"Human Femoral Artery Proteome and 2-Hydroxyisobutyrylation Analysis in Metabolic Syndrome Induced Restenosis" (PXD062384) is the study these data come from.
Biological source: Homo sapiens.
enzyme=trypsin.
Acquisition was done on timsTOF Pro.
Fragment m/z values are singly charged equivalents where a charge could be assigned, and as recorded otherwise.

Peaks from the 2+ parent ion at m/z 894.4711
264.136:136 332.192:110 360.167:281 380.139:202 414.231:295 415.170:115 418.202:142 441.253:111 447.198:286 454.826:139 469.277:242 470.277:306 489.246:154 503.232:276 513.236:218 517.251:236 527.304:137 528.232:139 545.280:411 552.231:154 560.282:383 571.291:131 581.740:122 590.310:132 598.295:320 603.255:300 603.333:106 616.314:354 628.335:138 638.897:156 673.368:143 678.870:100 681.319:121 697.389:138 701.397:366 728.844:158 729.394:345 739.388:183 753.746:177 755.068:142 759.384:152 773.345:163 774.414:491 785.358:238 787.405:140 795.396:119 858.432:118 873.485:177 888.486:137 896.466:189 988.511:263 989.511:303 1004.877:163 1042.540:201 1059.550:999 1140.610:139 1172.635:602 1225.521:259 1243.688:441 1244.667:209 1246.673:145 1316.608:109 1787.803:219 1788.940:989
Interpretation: VGLSGMAIADVTLLSGFH [confident]
Modifications: none; Calculated mass: 1786.9288 Da; Bonds covered: 11 of 17; Measured neutral mass: 1786.928 Da; Termini: one end was not made by the enzyme; Order not fixed by the main ion series: V1-G5, G16-H18
Ion assignments:
y3: 360.167
b5: 414.231
y4: 447.198
b6: 545.280
y5: 560.282
b7-18: 598.295
b7: 616.314
y6: 673.368
b8: 729.394
y7: 774.414
y8: 873.485
y9: 988.511
y9 M+1: 989.511
y10: 1059.550
y11: 1172.635